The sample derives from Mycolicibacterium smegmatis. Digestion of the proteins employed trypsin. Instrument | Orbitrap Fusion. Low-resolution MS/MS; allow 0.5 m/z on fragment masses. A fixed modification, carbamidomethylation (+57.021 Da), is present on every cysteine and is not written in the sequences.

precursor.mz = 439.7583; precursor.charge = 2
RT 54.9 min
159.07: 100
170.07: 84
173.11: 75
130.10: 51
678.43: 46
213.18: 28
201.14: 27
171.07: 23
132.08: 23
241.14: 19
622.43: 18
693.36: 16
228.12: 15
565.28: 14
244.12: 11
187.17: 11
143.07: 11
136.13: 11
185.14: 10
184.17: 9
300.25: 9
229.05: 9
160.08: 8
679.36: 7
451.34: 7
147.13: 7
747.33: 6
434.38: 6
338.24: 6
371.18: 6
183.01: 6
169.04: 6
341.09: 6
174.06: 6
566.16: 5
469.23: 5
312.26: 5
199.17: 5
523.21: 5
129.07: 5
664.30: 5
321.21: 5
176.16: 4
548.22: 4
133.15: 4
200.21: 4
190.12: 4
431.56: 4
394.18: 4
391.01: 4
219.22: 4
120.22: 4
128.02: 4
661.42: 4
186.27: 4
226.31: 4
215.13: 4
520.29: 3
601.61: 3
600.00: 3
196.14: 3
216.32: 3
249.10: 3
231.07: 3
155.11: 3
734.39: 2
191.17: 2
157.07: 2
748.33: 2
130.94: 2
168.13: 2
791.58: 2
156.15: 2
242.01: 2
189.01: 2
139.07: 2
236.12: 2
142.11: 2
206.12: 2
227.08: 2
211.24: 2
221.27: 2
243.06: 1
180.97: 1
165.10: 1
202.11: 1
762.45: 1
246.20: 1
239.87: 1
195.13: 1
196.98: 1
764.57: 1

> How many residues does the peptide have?
Peptide length = 7 residues.

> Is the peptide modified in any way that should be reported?
No, none to report.

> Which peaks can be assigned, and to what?
338.24: y2, 451.34: y3, 565.28: y4, 678.43: y5, 201.14: b2, 321.21: y2-NH3, 661.42: y5-NH3, 173.11: a2, 136.13: imm Y, 566.16: y4 M+1, 679.36: y5 M+1

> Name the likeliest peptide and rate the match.
SILNLYR [98%]